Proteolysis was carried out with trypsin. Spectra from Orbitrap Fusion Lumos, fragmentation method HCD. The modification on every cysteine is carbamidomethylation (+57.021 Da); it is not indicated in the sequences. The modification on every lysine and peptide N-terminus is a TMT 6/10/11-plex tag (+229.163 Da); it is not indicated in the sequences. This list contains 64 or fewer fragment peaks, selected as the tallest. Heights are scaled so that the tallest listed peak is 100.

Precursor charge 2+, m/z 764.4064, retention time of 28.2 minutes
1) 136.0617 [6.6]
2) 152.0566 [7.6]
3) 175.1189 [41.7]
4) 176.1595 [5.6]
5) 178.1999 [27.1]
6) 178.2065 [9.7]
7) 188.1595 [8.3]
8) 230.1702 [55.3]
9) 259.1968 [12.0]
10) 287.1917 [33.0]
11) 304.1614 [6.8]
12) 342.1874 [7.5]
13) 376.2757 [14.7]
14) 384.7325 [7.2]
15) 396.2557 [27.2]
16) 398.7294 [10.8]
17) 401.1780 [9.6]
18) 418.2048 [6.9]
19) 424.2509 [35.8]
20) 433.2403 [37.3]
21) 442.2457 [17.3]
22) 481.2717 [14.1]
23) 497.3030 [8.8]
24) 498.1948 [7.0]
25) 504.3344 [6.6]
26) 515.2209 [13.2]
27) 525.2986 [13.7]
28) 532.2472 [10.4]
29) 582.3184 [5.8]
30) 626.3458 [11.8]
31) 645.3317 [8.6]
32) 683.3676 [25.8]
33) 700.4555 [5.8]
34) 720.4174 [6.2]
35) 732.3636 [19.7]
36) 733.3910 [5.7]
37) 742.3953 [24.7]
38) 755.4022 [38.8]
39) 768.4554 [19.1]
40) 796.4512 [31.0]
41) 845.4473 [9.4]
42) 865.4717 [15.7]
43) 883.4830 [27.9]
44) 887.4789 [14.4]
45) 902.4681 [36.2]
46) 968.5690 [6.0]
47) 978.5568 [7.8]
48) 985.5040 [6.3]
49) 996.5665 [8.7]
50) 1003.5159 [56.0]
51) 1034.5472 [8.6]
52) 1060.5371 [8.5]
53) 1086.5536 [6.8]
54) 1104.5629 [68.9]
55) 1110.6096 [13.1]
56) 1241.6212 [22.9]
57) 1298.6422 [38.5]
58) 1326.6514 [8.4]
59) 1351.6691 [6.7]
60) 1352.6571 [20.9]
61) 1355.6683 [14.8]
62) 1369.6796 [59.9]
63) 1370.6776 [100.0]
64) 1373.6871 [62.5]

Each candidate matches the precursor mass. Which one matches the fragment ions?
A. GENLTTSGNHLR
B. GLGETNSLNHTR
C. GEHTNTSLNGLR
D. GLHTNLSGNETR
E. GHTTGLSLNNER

E, GHTTGLSLNNER.

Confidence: 99%
Peak labels: 175.1189 [y1+], 304.1614 [y2+], 418.2048 [y3+], 532.2472 [y4+], 645.3317 [y5+], 732.3636 [y6+], 845.4473 [y7+], 902.4681 [y8+], 1003.5159 [y9+], 1104.5629 [y10+], 1241.6212 [y11+], 287.1917 [b1+], 424.2509 [b2+], 525.2986 [b3+], 626.3458 [b4+], 683.3676 [b5+], 796.4512 [b6+], 398.7294 [b6++], 883.4830 [b7+], 442.2457 [b7++], 996.5665 [b8+], 1110.6096 [b9+], 401.1780 [y3-NH3+], 515.2209 [y4-NH3+], 985.5040 [y9-H2O+], 1086.5536 [y10-H2O+], 865.4717 [b7-H2O+], 433.2403 [b7-H2O++], 978.5568 [b8-H2O+], 259.1968 [a1+], 396.2557 [a2+], 497.3030 [a3+], 768.4554 [a6+], 968.5690 [a8+], 755.4022 [precursor-H2O++], 230.1702 [tag ion]